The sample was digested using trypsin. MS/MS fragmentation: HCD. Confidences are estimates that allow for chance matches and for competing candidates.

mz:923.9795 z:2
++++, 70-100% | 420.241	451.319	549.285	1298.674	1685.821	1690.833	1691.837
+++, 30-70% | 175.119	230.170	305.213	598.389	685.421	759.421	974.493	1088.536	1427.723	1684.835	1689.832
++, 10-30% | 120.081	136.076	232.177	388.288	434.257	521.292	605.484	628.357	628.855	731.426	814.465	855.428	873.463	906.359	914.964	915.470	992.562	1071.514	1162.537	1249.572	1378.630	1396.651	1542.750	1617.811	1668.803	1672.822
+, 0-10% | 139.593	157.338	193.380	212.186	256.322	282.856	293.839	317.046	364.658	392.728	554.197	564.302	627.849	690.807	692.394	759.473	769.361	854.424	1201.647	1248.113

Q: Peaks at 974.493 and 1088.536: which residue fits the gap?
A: Here the gap is 114.043, a match for asparagine (N) with its residue mass of 114.043.

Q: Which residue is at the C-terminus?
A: That is lysine (K).

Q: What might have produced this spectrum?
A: {"[TMTpro]-DEPINC[Carbamidomethyl]ESFK[TMTpro]": 0.99}

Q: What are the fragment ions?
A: 120.081 (immonium F), 305.213 (tag ion), 420.241 (b1), 451.319 (y1), 521.292 (a2), 549.285 (b2), 598.389 (y2), 685.421 (y3), 731.426 (a4), 759.421 (b4), 814.465 (y4), 873.463 (b5), 915.470 (p-NH3++), 974.493 (y5), 1071.514 (y6-NH3), 1088.536 (y6), 1162.537 (b7), 1249.572 (b8), 1298.674 (y8), 1378.630 (b9-H2O), 1427.723 (y9)

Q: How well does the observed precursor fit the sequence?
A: The m/z should be 923.9787 in theory, so the error is +0.9 ppm.

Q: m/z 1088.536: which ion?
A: It is y6 at m/z 1088.536: the last 6 residues (NCESFK), charge 1+.

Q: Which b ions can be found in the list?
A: b1, b2, b4, b5, b7 and b8.

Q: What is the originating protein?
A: Receptor-type tyrosine-protein phosphatase zeta (Ptprz1, B9EKR1), residues 2136 to 2145 (other genes whose proteins hold it: 1).